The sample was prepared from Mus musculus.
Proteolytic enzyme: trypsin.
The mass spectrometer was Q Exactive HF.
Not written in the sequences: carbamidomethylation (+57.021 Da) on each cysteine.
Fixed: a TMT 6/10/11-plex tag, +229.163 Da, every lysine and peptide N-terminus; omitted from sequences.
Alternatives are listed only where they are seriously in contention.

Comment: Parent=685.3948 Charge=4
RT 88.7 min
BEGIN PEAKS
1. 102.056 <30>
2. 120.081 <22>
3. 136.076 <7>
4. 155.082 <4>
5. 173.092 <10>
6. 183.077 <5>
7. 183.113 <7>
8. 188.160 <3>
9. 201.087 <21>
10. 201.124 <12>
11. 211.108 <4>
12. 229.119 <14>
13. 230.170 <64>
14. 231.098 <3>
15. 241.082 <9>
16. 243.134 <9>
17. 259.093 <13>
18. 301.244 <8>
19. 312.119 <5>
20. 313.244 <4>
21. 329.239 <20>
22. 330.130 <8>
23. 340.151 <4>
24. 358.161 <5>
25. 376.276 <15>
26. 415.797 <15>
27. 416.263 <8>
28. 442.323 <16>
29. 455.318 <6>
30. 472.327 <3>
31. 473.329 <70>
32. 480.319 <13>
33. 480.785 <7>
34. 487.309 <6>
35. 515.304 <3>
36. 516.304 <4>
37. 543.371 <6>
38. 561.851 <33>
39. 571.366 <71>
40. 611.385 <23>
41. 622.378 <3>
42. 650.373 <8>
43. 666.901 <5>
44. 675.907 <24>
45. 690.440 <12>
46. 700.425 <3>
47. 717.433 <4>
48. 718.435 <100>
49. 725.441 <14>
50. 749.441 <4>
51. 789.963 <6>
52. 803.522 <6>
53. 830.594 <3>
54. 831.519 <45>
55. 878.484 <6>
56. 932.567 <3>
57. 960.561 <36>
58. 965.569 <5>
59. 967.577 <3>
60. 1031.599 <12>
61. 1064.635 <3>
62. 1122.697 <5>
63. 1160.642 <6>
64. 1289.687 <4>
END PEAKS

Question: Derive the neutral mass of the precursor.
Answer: Result 2737.550 Da; calc: (m/z − 1.00728) × 4.

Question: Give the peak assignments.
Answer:
mz,ion
376.276,y1
473.329,y2
830.594,y3
415.797,y3++
480.319,y4++
1122.697,y5
561.851,y5++
611.385,y6++
675.907,y7++
725.441,y8++
789.963,y9++
329.239,b1
442.323,b2
571.366,b3
718.435,b4
831.519,b5
960.561,b6
1031.599,b7
1160.642,b8
1289.687,b9
455.318,y2-H2O
666.901,y7-H2O++
700.425,b4-H2O
301.244,a1
543.371,a3
690.440,a4
803.522,a5
932.567,a6
173.092,internal EA-CO
183.077,internal EA-H2O
201.087,internal EA
201.124,internal EV-CO
211.108,internal EV-H2O
229.119,internal EV
231.098,internal EE-CO
241.082,internal EE-H2O
243.134,internal IE
259.093,internal EE
312.119,internal EAE-H2O
330.130,internal EAE
340.151,internal EEV-H2O
358.161,internal EEV
487.309,internal EK
650.373,internal YEK
749.441,internal VYEK
102.056,immonium E
120.081,immonium F
136.076,immonium Y
230.170,intact tag

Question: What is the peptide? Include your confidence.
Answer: VIEFLEAEEVEVYEKPK (99%)

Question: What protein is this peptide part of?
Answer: Titin (Ttn, A2ASS6), residues 11355 to 11371.

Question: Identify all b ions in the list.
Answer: b1, b2, b3, b4, b5, b6, b7, b8 and b9.

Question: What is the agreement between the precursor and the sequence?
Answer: A theoretical m/z of 685.3922 puts the error at +3.7 ppm.